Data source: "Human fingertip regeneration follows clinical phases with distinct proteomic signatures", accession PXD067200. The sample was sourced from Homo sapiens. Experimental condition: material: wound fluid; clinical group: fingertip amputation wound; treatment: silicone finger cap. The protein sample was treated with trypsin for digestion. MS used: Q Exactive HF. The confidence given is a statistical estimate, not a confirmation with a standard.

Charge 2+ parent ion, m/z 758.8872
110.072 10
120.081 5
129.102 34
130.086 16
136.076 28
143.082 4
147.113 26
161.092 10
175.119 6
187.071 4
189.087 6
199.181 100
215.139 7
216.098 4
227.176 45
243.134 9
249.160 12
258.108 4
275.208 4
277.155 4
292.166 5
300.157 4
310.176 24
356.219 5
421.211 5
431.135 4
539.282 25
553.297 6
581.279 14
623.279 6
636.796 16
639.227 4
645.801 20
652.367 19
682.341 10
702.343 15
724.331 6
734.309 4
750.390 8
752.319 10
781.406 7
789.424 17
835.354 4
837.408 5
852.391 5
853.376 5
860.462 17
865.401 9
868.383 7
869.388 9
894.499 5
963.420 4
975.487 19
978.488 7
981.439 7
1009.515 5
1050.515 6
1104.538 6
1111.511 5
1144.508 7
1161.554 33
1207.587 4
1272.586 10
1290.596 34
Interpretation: LLEGEDAHLTQYK, probability 0.99
PTMs: none
Elemental formula: C67H105N17O23
Precursor mass error: +1.9 ppm
Backbone bonds with an ion: 11 of 12
Taxon: Homo sapiens
Ion assignments: 147.113 is y1; 310.176 is y2; 539.282 is y4; 652.367 is y5; 789.424 is y6; 860.462 is y7; 975.487 is y8; 1104.538 is y9; 1161.554 is y10; 581.279 is y10^2; 1290.596 is y11; 645.801 is y11^2; 702.343 is y12^2; 227.176 is b2; 356.219 is b3; 865.401 is b8; 978.488 is b9; 1207.587 is b11; 129.102 is y1-H2O; 130.086 is y1-NH3; 292.166 is y2-H2O; 421.211 is y3-NH3; 1272.586 is y11-H2O; 636.796 is y11-H2O^2; 199.181 is a2; 837.408 is a8; 187.071 is int. EG; 215.139 is int. LT; 243.134 is int. LE; 300.157 is int. LEG; 110.072 is imm H; 136.076 is imm Y
Likely interfering peptide: TSQNSELNNM(+15.99)QDLVEDYKK/3 at m/z 758.02, with 189.087 is b2; 275.208 is y2; 553.297 is y4; 682.341 is y5; 781.406 is y6; 1009.515 is y8